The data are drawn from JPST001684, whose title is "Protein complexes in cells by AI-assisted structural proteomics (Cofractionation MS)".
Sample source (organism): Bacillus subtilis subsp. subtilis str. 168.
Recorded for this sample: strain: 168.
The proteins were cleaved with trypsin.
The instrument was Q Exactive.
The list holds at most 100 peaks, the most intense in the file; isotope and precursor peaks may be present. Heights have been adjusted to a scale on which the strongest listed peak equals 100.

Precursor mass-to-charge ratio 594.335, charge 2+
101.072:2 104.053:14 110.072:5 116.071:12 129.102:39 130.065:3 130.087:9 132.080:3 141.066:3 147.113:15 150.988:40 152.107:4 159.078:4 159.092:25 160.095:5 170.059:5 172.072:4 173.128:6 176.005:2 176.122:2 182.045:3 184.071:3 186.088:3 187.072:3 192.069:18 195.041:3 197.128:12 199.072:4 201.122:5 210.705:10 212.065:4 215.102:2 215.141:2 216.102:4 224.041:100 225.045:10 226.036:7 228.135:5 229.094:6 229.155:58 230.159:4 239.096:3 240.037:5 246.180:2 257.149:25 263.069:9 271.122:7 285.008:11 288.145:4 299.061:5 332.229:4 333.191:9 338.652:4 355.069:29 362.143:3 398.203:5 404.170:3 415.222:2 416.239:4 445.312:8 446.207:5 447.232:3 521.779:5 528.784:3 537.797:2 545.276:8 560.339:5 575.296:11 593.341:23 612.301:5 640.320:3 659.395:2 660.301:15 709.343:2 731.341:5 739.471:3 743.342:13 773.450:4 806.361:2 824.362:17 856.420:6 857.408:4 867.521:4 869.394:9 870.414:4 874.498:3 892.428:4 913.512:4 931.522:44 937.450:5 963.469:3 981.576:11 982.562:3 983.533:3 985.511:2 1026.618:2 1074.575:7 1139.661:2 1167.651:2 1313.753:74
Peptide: LE[Methyl]GTNVDLGKK [good, 90%]
Chemical formula: C51H90N14O18; Calculated monoisotopic mass: 1186.6558 Da; Matched intensity: 25%; Bond coverage: 8 of 10; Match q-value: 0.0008; Organism: Bacillus subtilis; Stretches of unproven order: N5-V6, G9-K10
Ion assignments:
m/z 147.113: y1
m/z 332.229: y3
m/z 445.312: y4
m/z 560.339: y5
m/z 773.450: y7
m/z 874.498: y8
m/z 931.522: y9
m/z 1074.575: y10
m/z 537.797: y10++
m/z 257.149: b2
m/z 415.222: b4
m/z 129.102: y1-H2O
m/z 130.087: y1-NH3
m/z 913.512: y9-H2O
m/z 528.784: y10-H2O++
m/z 229.155: a2
m/z 230.159: a2 isotope